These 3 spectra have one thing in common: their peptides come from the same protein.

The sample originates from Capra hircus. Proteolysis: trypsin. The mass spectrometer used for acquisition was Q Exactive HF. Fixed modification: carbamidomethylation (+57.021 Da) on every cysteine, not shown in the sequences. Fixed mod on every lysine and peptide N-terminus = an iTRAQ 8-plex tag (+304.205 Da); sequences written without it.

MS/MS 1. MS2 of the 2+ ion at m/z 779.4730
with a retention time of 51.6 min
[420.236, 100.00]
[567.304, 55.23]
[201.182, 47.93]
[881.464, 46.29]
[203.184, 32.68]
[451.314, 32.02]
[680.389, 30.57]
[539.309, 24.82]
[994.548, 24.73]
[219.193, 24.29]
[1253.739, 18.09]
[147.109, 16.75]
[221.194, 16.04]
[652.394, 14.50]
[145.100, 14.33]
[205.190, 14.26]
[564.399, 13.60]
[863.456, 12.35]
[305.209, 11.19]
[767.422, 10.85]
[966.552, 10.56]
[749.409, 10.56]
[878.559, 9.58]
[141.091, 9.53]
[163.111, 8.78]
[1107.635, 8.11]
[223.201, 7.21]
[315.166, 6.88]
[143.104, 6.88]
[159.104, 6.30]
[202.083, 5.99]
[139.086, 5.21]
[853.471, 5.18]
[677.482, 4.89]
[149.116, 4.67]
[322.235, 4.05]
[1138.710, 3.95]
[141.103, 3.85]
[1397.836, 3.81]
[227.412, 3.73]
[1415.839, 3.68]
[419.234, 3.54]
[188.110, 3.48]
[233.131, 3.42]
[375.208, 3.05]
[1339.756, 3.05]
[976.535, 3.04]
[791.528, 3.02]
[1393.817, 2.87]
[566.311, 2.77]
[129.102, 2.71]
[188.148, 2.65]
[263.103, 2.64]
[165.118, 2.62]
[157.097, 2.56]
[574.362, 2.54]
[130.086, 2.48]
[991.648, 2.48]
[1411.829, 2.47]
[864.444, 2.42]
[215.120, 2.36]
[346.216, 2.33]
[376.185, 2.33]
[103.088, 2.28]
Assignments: y_1 = 451.314, y_2 = 564.399, y_3 = 677.482, y_4 = 791.528, y_5 = 878.559, y_6 = 991.648, y_7 = 1138.710, b_1 = 420.236, b_2 = 567.304, b_3 = 680.389, b_4 = 767.422, b_5 = 881.464, b_6 = 994.548, b_7 = 1107.635, b_4-H2O = 749.409, b_5-H2O = 863.456, b_5-NH3 = 864.444, b_6-H2O = 976.535, a_2 = 539.309, a_3 = 652.394, a_5 = 853.471, a_6 = 966.552, int. SN = 202.083, int. ISN = 315.166, tag ion = 305.209
Sequence: DFISNLLK [99%]

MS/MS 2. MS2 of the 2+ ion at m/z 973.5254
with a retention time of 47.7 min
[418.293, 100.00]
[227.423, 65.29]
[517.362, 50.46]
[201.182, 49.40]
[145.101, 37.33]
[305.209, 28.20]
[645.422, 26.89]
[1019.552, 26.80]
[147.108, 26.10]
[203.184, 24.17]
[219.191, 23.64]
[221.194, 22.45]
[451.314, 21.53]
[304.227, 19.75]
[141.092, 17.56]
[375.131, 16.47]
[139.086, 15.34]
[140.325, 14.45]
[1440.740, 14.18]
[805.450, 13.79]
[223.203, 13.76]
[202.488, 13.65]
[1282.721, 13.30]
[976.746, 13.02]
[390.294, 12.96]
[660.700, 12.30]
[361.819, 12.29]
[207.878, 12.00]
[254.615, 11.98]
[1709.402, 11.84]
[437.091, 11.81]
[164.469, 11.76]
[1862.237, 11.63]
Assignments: y_1 = 451.314, b_1 = 418.293, b_2 = 517.362, b_3 = 645.422, b_4 = 805.450, b_6 = 1019.552, a_1 = 390.294, int. CVD = 375.131, tag ion = 305.209
Sequence: LVQCVDAFEEK [99%]

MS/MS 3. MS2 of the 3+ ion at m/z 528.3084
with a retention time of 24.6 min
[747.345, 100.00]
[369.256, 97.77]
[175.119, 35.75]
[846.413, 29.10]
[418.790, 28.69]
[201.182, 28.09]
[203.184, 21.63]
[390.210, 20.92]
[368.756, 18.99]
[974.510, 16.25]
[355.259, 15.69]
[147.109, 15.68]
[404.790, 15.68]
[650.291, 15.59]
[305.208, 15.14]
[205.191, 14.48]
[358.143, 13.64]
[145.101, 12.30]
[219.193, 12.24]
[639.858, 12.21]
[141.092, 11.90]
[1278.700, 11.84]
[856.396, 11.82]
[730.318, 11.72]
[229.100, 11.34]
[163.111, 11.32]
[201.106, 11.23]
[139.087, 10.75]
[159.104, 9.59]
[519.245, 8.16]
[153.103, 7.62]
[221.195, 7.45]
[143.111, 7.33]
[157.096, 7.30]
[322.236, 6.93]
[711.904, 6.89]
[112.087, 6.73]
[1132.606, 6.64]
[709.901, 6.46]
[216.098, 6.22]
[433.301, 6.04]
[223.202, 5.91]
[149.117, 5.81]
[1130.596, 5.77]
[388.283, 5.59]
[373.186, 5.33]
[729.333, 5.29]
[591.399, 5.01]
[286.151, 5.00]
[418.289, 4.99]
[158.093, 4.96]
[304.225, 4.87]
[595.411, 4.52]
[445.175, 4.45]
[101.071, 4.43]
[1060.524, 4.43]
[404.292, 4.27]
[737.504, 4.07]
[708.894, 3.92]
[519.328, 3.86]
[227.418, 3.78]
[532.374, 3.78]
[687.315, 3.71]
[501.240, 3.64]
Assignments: y_1 = 175.119, y_3 = 390.210, y_4 = 519.245, y_5 = 650.291, y_6 = 747.345, y_7 = 846.413, b_1 = 737.504, b_1^2+ = 369.256, b_2^2+ = 418.790, y_1-NH3 = 158.093, y_2-NH3 = 286.151, y_3-NH3 = 373.186, y_4-H2O = 501.240, y_6-H2O = 729.333, y_6-NH3 = 730.318, int. PM-CO = 201.106, int. SQ = 216.098, int. PM = 229.100, int. PME = 358.143, int. PMES = 445.175, imm Q = 101.071, imm R-NH3 = 112.087
Sequence: KVPMESQR [99%]

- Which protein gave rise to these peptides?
  Myosin light chain kinase, smooth muscle (MYLK, A0A452ET89).